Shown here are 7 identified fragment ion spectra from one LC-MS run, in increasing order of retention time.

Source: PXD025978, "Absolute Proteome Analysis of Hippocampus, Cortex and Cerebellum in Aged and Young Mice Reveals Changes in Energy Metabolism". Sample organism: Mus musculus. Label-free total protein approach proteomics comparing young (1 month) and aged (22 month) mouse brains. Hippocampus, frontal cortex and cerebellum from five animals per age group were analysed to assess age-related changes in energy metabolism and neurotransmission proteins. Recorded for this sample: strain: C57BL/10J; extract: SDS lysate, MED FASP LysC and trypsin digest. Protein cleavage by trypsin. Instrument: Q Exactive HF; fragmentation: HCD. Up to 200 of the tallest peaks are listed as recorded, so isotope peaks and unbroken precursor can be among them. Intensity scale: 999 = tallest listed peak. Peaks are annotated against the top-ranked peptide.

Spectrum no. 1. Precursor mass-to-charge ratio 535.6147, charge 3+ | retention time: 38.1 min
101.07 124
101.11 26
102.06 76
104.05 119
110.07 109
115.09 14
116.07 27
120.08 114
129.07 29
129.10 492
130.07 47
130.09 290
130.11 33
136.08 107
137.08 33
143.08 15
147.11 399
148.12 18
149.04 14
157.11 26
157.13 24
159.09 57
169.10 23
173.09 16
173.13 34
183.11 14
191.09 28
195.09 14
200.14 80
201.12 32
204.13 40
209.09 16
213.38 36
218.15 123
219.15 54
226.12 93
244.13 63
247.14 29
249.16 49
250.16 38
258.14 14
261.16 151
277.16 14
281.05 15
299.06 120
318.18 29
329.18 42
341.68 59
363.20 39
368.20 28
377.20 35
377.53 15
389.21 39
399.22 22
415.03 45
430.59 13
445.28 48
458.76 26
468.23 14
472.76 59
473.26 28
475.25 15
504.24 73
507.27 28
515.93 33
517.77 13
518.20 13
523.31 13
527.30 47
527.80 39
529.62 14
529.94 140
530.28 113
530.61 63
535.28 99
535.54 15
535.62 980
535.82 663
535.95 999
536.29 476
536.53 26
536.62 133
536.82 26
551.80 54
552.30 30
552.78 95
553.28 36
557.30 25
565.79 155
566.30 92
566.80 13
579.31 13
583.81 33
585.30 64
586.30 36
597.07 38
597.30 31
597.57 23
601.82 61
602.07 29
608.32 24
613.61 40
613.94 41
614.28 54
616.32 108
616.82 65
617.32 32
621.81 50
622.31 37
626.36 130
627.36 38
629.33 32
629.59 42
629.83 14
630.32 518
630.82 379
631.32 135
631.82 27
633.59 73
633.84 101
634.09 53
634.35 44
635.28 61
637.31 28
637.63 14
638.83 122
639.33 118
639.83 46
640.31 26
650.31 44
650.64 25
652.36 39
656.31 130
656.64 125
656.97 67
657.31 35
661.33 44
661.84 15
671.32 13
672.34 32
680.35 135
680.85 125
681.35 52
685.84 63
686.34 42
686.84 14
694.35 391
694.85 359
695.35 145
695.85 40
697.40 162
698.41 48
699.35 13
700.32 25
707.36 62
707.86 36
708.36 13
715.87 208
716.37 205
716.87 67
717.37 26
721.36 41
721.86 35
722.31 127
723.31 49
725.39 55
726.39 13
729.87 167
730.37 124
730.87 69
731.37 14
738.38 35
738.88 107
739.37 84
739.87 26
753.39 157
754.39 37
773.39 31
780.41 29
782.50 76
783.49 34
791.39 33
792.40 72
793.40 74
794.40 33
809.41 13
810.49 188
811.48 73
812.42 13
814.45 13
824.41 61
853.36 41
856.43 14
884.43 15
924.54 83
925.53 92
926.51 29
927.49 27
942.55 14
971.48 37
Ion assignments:
147.11,y1
218.15,y2
475.25,y4
661.33,y5
399.22,b6(2+)
472.76,b7(2+)
565.79,b8(2+)
630.32,b9(2+)
694.35,b10(2+)
729.87,b11(2+)
129.10,y1-H2O
130.09,y1-NH3
200.14,y2-H2O
201.12,y2-NH3
329.18,y3-NH3
715.87,y11-H2O(2+)
523.31,b4-NH3
652.36,b5-NH3
780.41,b6-NH3
927.49,b7-NH3
621.81,b9-NH3(2+)
685.84,b10-NH3(2+)
721.36,b11-NH3(2+)
529.94,p-NH3(3+)
535.62,p(3+)
101.07,Imm-Q
101.11,Imm-K
102.06,Imm-E
120.08,Imm-F
159.09,Imm-W
130.11,y1-H2O 13C
148.12,y1 13C
473.26,b7(2+) 13C
530.28,p-NH3(3+) 13C
530.61,p-NH3(3+) 13C2
535.95,p(3+) 13C
566.30,b8(2+) 13C
566.80,b8(2+) 13C2
622.31,b9-NH3(2+) 13C
630.82,b9(2+) 13C
631.32,b9(2+) 13C2
631.82,b9(2+) 13C3
686.34,b10-NH3(2+) 13C
694.85,b10(2+) 13C
695.35,b10(2+) 13C2
695.85,b10(2+) 13C3
716.37,y11-H2O(2+) 13C
716.87,y11-H2O(2+) 13C2
721.86,b11-NH3(2+) 13C
730.37,b11(2+) 13C
730.87,b11(2+) 13C2
731.37,b11(2+) 13C3
Proposed peptide: RINREQFWEQAK 0.90
Molecular formula: C71H109N23O20
Backbone bonds with an ion: 6 of 11
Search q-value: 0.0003
Protein's organism: Mus musculus
Neutral mass: 1603.822 Da
Looks chimeric with: LGREEPAMSMDANGK [z=3] - y2 204.13, y3 318.18, y4 389.21, y5 504.24, b5 585.30, y6 635.28, y7 722.31, b7 753.39, y8 853.36, b8 884.43

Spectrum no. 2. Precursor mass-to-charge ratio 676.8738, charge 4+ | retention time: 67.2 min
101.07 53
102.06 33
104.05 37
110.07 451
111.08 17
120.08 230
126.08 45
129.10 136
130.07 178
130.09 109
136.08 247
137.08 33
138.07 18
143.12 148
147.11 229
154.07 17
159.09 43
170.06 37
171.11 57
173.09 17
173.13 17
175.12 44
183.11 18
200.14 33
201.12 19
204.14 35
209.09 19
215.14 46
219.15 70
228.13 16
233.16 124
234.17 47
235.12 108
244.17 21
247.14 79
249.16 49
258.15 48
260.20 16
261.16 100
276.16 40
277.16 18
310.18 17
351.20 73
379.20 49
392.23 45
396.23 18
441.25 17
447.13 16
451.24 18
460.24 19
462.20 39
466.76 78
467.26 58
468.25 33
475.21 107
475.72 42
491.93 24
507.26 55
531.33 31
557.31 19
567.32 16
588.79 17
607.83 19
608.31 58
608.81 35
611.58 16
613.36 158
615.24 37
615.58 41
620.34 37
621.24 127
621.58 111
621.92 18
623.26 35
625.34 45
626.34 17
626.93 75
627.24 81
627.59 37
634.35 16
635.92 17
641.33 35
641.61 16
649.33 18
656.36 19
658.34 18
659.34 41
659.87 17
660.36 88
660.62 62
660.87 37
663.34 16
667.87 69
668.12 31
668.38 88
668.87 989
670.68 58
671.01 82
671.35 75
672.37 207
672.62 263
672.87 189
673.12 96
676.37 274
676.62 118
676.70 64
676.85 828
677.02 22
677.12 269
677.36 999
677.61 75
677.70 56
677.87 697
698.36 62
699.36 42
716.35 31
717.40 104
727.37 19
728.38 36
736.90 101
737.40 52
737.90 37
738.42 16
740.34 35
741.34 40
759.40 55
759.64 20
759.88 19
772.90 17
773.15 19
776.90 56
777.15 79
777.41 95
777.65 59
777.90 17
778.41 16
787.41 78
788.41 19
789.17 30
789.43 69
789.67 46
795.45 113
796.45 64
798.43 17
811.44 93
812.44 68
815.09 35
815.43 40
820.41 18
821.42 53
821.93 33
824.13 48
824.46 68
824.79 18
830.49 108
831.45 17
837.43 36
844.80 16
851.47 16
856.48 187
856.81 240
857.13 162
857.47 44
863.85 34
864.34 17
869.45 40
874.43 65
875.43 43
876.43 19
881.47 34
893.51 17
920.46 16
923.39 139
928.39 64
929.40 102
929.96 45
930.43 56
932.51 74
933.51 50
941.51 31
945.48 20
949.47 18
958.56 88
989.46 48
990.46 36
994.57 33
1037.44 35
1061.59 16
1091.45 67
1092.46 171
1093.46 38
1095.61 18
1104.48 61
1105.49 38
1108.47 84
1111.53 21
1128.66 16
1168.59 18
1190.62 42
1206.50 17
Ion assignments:
175.12,y1
625.34,y5
738.42,y6
795.45,y7
932.51,y8
466.76,y8(2+)
736.90,y14(2+)
787.41,y15(2+)
893.51,y17(2+)
634.35,y18(3+)
824.13,y23(3+)
856.48,y24(3+)
235.12,b2
460.24,b8(2+)
656.36,b19(3+)
608.31,y5-NH3
728.38,y14-NH3(2+)
451.24,b8-H2O(2+)
557.31,b10-H2O(2+)
607.83,b11-H2O(2+)
821.42,b16-H2O(2+)
672.37,p-H2O(4+)
672.62,p-NH3(4+)
101.07,Imm-Q
102.06,Imm-E
110.07,Imm-H
111.08,Imm-H 13C
467.26,y8(2+) 13C
626.34,y5 13C
672.87,p-NH3(4+) 13C
673.12,p-NH3(4+) 13C2
737.40,y14(2+) 13C
737.90,y14(2+) 13C2
796.45,y7 13C
821.93,b16-H2O(2+) 13C
824.46,y23(3+) 13C
824.79,y23(3+) 13C2
856.81,y24(3+) 13C
Proposed peptide: HPAQLRTDVLTPAGTTIHGLHALER 0.90
Molecular formula: C118H194N38O35
Backbone bonds with an ion: 11 of 24
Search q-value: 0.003
Protein's organism: Mus musculus
Neutral mass: 2703.466 Da

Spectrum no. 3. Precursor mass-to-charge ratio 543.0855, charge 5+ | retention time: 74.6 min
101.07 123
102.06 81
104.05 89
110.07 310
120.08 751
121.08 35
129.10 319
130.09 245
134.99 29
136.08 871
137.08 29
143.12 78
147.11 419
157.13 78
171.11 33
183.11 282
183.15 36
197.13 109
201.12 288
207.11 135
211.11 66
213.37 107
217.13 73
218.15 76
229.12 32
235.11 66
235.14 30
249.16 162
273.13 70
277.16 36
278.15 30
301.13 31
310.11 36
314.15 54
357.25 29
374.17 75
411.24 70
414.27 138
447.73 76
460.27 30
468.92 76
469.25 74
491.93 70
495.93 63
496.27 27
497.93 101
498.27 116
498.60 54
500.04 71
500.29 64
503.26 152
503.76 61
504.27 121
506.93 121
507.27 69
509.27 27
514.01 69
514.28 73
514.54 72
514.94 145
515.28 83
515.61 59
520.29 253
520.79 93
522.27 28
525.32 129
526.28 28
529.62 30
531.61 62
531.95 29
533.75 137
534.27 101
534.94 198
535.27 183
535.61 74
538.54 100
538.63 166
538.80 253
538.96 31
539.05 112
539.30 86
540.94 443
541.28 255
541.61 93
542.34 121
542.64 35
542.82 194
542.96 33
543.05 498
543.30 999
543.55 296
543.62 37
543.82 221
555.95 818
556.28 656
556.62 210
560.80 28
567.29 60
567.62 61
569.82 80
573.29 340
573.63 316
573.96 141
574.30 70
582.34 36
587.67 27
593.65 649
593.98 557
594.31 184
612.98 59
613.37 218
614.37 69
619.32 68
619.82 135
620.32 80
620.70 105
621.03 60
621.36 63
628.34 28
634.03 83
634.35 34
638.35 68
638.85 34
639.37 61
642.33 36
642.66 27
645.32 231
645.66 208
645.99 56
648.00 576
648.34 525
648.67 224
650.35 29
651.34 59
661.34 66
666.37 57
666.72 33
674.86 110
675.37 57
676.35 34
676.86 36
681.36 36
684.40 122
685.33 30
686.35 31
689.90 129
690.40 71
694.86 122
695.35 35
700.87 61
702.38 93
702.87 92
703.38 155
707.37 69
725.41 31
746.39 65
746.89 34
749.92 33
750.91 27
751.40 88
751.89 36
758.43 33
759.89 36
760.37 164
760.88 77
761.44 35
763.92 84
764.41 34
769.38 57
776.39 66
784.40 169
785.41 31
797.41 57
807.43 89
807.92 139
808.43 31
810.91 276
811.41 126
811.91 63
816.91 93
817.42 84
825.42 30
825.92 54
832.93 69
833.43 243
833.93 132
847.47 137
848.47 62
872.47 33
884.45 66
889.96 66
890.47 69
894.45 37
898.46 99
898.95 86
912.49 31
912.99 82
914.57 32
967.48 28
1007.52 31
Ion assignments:
147.11,y1
357.25,y3
414.27,y4
613.37,y6
847.47,y8
520.29,b10(2+)
569.82,b11(2+)
638.35,b12(2+)
468.92,b13(3+)
746.39,b14(2+)
497.93,b14(3+)
810.91,b15(2+)
540.94,b15(3+)
573.29,b16(3+)
129.10,y1-H2O
130.09,y1-NH3
967.48,b18-H2O(2+)
102.06,a1
374.17,EPF internal
101.07,Imm-Q
110.07,Imm-H
120.08,Imm-F
121.08,Imm-F 13C
469.25,b13(3+) 13C
498.27,b14(3+) 13C
520.79,b10(2+) 13C
541.28,b15(3+) 13C
541.61,b15(3+) 13C2
573.63,b16(3+) 13C
573.96,b16(3+) 13C2
574.30,b16(3+) 13C3
614.37,y6 13C
638.85,b12(2+) 13C
746.89,b14(2+) 13C
811.41,b15(2+) 13C
811.91,b15(2+) 13C2
848.47,y8 13C
Proposed peptide: EGRIRGAALDVHESEPFSFAQGPLK 0.99
Molecular formula: C120H187N35O37
Backbone bonds with an ion: 12 of 24
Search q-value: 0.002
Protein's organism: Mus musculus
Neutral mass: 2710.391 Da

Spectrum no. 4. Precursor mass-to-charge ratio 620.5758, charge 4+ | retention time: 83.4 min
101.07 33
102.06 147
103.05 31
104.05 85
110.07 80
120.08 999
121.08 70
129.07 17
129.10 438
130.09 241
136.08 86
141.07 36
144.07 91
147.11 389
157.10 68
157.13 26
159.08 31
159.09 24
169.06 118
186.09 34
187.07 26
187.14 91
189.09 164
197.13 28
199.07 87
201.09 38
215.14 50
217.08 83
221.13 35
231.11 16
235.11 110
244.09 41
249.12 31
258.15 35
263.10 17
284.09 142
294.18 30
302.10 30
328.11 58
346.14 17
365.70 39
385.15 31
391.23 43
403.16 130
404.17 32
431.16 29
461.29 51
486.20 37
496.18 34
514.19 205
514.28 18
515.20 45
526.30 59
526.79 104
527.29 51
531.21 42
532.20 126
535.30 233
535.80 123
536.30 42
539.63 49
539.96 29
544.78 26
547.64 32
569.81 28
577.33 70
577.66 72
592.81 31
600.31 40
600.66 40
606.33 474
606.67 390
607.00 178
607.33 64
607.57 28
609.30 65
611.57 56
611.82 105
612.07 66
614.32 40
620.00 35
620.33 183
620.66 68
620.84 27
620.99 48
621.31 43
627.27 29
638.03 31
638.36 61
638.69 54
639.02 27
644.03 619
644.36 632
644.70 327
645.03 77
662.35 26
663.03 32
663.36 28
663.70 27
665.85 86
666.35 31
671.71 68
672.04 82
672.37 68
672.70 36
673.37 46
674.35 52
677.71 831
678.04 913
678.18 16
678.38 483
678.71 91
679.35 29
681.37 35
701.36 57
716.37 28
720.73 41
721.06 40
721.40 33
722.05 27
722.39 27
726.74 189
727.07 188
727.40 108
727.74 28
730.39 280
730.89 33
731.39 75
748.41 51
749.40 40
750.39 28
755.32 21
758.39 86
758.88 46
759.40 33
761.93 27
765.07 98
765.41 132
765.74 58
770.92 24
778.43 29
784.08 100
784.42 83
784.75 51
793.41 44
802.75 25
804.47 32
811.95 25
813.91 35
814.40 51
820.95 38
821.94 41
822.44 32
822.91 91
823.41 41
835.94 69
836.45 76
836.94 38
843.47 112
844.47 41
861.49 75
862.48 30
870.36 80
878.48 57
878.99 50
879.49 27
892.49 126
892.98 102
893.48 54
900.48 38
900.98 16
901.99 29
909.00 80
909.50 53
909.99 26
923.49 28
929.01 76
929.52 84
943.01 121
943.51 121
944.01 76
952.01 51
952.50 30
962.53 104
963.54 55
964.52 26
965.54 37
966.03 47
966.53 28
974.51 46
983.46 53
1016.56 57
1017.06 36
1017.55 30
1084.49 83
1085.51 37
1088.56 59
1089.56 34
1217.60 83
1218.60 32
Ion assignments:
147.11,y1
294.18,y2
391.23,y3
804.47,y7
535.30,y9(2+)
592.81,y10(2+)
539.63,y13(3+)
577.33,y14(3+)
909.00,y15(2+)
606.33,y15(3+)
965.54,y16(2+)
644.03,y16(3+)
677.71,y17(3+)
726.74,y18(3+)
765.07,y19(3+)
784.08,y20(3+)
187.07,b2
302.10,b3
129.10,y1-H2O
130.09,y1-NH3
526.30,y9-H2O(2+)
526.79,y9-NH3(2+)
900.48,y15-NH3(2+)
169.06,b2-H2O
284.09,b3-H2O
431.16,b4-H2O
532.20,b5-H2O
102.06,a1
159.08,a2
187.14,TL-CO internal
197.13,TL-H2O internal
215.14,TL internal
221.13,FT-CO internal
231.11,FT-H2O internal
235.11,DF-CO internal
244.09,DQ internal
249.12,FT internal
263.10,DF internal
101.07,Imm-Q
110.07,Imm-H
120.08,Imm-F
136.08,Imm-Y
121.08,Imm-F 13C
527.29,y9-NH3(2+) 13C
535.80,y9(2+) 13C
536.30,y9(2+) 13C2
539.96,y13(3+) 13C
577.66,y14(3+) 13C
606.67,y15(3+) 13C
607.00,y15(3+) 13C2
644.36,y16(3+) 13C
644.70,y16(3+) 13C2
645.03,y16(3+) 13C3
678.04,y17(3+) 13C
678.38,y17(3+) 13C2
678.71,y17(3+) 13C3
727.07,y18(3+) 13C
727.40,y18(3+) 13C2
727.74,y18(3+) 13C3
765.41,y19(3+) 13C
765.74,y19(3+) 13C2
784.42,y20(3+) 13C
784.75,y20(3+) 13C2
900.98,y15-NH3(2+) 13C
909.50,y15(2+) 13C
909.99,y15(2+) 13C2
966.03,y16(2+) 13C
966.53,y16(2+) 13C2
Proposed peptide: EGDFTLSLRLYDQHIRGSPFK 0.99
Molecular formula: C112H171N31O33
Backbone bonds with an ion: 14 of 20
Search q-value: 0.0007
Neutral mass: 2478.274 Da

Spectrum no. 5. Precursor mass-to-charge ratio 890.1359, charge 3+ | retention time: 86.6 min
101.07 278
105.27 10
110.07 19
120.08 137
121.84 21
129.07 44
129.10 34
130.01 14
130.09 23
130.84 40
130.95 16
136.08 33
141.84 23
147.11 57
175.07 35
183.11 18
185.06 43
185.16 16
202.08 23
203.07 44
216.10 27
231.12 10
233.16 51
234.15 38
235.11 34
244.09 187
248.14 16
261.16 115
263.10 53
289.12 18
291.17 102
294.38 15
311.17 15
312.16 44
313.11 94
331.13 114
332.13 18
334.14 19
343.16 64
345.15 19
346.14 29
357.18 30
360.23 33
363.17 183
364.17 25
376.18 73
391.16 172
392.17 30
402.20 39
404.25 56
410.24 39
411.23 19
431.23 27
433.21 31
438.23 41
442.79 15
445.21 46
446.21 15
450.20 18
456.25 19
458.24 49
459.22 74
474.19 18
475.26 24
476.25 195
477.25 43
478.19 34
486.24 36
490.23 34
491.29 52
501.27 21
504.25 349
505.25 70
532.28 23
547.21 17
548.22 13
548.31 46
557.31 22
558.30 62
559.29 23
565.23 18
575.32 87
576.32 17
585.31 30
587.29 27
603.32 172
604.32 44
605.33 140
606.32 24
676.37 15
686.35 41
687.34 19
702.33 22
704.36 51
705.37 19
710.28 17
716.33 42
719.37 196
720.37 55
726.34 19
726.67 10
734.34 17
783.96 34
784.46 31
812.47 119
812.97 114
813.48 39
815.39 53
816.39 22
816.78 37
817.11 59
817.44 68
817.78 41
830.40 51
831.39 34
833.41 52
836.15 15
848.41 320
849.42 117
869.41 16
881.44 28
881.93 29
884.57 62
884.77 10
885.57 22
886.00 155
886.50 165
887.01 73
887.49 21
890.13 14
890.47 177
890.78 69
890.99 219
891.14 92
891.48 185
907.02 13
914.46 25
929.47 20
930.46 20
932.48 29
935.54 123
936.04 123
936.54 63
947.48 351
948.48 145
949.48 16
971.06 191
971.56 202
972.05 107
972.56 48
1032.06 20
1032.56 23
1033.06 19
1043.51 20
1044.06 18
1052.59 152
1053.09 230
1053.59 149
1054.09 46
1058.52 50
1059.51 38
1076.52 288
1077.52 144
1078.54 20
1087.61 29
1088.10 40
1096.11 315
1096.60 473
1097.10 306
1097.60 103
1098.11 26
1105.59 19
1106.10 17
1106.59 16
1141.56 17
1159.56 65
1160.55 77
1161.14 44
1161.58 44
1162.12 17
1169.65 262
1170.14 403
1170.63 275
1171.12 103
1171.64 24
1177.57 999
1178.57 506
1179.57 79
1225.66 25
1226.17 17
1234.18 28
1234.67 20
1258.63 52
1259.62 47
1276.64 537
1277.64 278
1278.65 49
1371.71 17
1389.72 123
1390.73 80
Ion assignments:
147.11,y1
884.57,y7
442.79,y7(2+)
783.96,y14(2+)
812.47,y15(2+)
886.00,y16(2+)
935.54,y17(2+)
971.06,y18(2+)
1052.59,y19(2+)
1096.11,y20(2+)
1169.65,y21(2+)
203.07,b2
331.13,b3
478.19,b4
565.23,b5
129.10,y1-H2O
130.09,y1-NH3
1161.14,y21-NH3(2+)
185.06,b2-H2O
313.11,b3-H2O
547.21,b5-H2O
710.28,b6-H2O
175.07,a2
450.20,a4
890.13,p(3+)
216.10,ASG internal
357.18,DLQ internal
363.17,SQF internal
456.25,DLQV internal
101.07,Imm-Q
120.08,Imm-F
136.08,Imm-Y
332.13,b3 13C
364.17,SQF internal 13C
784.46,y14(2+) 13C
812.97,y15(2+) 13C
885.57,y7 13C
886.50,y16(2+) 13C
887.01,y16(2+) 13C2
936.04,y17(2+) 13C
936.54,y17(2+) 13C2
971.56,y18(2+) 13C
972.05,y18(2+) 13C2
972.56,y18(2+) 13C3
1053.09,y19(2+) 13C
1053.59,y19(2+) 13C2
1054.09,y19(2+) 13C3
1096.60,y20(2+) 13C
1097.10,y20(2+) 13C2
1097.60,y20(2+) 13C3
Proposed peptide: DSQFSYAVFGPRVASGDLQVQRLK 0.90
Molecular formula: C119H186N34O36
Backbone bonds with an ion: 11 of 23
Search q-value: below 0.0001
Protein's organism: Mus musculus
Neutral mass: 2667.386 Da
Looks chimeric with: GADFLVTEVENGGSLGSK [z=2] - b2 129.07, y2 234.15, b3 244.09, y3 291.17, b4 391.16, y4 404.25, y5 491.29, b5 504.25, y6 548.31, y7 605.33, b7 704.36, y8 719.37, b8 833.41, y9 848.41, b9 932.48, y10 947.48, y11 1076.52, y12 1177.57, y13 1276.64, y14 1389.72

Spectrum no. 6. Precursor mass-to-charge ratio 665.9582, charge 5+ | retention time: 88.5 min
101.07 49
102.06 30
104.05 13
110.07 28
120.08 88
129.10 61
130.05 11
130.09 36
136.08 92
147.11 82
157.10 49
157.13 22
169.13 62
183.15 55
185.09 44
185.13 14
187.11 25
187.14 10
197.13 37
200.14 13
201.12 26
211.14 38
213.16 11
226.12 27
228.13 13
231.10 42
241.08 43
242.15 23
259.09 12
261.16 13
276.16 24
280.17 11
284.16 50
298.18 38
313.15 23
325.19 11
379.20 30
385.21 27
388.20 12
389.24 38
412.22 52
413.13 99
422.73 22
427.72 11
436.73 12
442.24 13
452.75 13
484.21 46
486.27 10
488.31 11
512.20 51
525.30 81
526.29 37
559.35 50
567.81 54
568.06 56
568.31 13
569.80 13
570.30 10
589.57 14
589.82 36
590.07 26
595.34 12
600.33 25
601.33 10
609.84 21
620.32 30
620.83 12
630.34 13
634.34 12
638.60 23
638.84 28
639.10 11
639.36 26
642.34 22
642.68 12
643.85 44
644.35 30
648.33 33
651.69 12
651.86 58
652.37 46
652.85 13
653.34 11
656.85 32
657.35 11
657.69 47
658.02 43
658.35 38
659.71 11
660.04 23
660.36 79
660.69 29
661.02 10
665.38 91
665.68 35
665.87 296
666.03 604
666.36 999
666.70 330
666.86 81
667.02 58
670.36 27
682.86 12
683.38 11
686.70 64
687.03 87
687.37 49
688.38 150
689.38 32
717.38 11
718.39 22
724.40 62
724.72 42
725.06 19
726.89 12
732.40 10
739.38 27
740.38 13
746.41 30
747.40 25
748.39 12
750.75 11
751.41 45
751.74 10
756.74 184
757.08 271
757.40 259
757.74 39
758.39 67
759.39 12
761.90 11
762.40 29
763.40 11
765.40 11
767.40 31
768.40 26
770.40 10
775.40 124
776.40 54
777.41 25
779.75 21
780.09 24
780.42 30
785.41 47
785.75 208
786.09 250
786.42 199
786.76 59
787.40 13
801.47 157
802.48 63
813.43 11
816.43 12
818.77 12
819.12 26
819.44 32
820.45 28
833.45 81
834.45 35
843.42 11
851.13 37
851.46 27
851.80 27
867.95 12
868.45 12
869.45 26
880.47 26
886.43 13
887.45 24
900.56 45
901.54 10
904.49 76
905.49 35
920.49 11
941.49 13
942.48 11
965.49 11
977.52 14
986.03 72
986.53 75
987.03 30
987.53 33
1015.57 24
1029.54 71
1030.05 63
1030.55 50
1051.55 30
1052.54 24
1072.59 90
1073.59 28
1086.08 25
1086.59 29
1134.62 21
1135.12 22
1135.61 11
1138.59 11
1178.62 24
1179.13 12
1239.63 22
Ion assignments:
147.11,y1
261.16,y2
746.41,y6
833.45,y7
904.49,y8
452.75,y8(2+)
1051.55,y9
1138.59,y10
569.80,y10(2+)
1239.63,y11
620.32,y11(2+)
986.03,y17(2+)
657.69,y17(3+)
1029.54,y18(2+)
686.70,y18(3+)
1086.08,y19(2+)
724.40,y19(3+)
1134.62,y20(2+)
756.74,y20(3+)
785.75,y21(3+)
851.13,y23(3+)
185.09,b2
313.15,b3
412.22,b4
525.30,b5
775.40,b7
129.10,y1-H2O
130.09,y1-NH3
816.43,y7-NH3
977.52,y17-NH3(2+)
670.36,b6-H2O
157.10,a2
169.13,PV-CO internal
183.15,PL-CO internal
187.11,VS internal
197.13,PV internal
200.14,QV-CO internal
201.12,LS internal
211.14,PL internal
213.16,VL internal
226.12,PQ internal
228.13,QV internal
280.17,SPL-H2O internal
284.16,SPV internal
298.18,SPL internal
325.19,PQV internal
385.21,SPLS internal
486.27,SERL internal
101.07,Imm-Q
102.06,Imm-E
110.07,Imm-H
120.08,Imm-F
136.08,Imm-Y
570.30,y10(2+) 13C
620.83,y11(2+) 13C
658.02,y17(3+) 13C
687.03,y18(3+) 13C
687.37,y18(3+) 13C2
724.72,y19(3+) 13C
725.06,y19(3+) 13C2
757.08,y20(3+) 13C
776.40,b7 13C
777.41,b7 13C2
786.09,y21(3+) 13C
786.42,y21(3+) 13C2
786.76,y21(3+) 13C3
834.45,y7 13C
851.46,y23(3+) 13C
851.80,y23(3+) 13C2
905.49,y8 13C
986.53,y17(2+) 13C
987.03,y17(2+) 13C2
987.53,y17(2+) 13C3
1030.05,y18(2+) 13C
1030.55,y18(2+) 13C2
1086.59,y19(2+) 13C
1135.12,y20(2+) 13C
1135.61,y20(2+) 13C2
Proposed peptide: SPQVLYSPVSPLSPHRLLDTSFASSERLNK 0.99
Molecular formula: C148H237N41O46
Backbone bonds with an ion: 18 of 29
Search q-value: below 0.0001
Protein's organism: Mus musculus
Neutral mass: 3324.755 Da
Looks chimeric with: EEGDVLEAVLEK [z=2] - b2 259.09, y2 276.16, y3 389.24, y4 488.31, y5 559.35, y7 801.47, y9 1015.57, y10 1072.59

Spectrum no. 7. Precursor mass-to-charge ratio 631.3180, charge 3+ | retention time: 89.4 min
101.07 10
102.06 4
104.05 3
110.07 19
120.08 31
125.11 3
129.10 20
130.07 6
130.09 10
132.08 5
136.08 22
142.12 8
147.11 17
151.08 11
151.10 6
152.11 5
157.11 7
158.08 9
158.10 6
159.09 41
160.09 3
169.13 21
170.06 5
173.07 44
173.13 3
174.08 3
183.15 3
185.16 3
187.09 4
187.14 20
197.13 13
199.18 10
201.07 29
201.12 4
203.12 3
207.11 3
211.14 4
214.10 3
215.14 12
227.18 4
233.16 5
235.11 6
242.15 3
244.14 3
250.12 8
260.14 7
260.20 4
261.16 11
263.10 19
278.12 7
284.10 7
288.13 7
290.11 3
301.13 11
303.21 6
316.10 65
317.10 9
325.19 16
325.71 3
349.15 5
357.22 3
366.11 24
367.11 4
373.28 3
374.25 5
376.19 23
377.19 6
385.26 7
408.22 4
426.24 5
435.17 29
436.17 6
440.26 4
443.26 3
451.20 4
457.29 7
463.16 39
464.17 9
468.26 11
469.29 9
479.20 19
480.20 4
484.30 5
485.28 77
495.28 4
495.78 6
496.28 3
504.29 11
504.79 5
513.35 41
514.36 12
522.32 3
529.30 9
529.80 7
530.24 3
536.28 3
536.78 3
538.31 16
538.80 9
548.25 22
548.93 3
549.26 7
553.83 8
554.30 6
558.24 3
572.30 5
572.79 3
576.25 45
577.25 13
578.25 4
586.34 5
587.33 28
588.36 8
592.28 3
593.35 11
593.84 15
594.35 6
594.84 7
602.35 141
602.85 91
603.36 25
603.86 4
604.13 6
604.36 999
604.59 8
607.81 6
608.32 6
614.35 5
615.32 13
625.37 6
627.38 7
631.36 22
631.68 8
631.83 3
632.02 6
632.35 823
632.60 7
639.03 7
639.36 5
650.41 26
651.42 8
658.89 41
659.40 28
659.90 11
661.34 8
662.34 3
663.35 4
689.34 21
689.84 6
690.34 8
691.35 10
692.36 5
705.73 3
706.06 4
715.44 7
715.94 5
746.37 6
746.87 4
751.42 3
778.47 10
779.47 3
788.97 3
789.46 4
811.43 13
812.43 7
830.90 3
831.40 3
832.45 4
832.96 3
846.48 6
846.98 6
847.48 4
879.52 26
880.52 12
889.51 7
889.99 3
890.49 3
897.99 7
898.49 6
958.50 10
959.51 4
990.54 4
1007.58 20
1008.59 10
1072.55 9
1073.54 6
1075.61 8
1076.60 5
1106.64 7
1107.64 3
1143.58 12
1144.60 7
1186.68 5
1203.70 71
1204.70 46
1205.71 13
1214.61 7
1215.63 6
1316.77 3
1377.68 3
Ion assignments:
147.11,y1
260.20,y2
373.28,y3
187.14,y3(2+)
625.37,y5
811.43,y7
958.50,y8
1072.55,y9
1143.58,y10
572.30,y10(2+)
1214.61,y11
607.81,y11(2+)
1377.68,y12
689.34,y12(2+)
746.37,y13(2+)
215.14,b2
129.10,y1-H2O
130.09,y1-NH3
830.90,y14-NH3(2+)
197.13,b2-H2O
102.06,Imm-E
110.07,Imm-H
120.08,Imm-F
136.08,Imm-Y
159.09,Imm-W
160.09,Imm-W 13C
572.79,y10(2+) 13C
608.32,y11(2+) 13C
689.84,y12(2+) 13C
690.34,y12(2+) 13C2
746.87,y13(2+) 13C
831.40,y14-NH3(2+) 13C
959.51,y8 13C
1073.54,y9 13C
Proposed peptide: LTWNYAANFGEHDLLK 0.90
Molecular formula: C88H126N22O25
Backbone bonds with an ion: 12 of 15
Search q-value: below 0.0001
Protein's organism: Mus musculus
Neutral mass: 1890.932 Da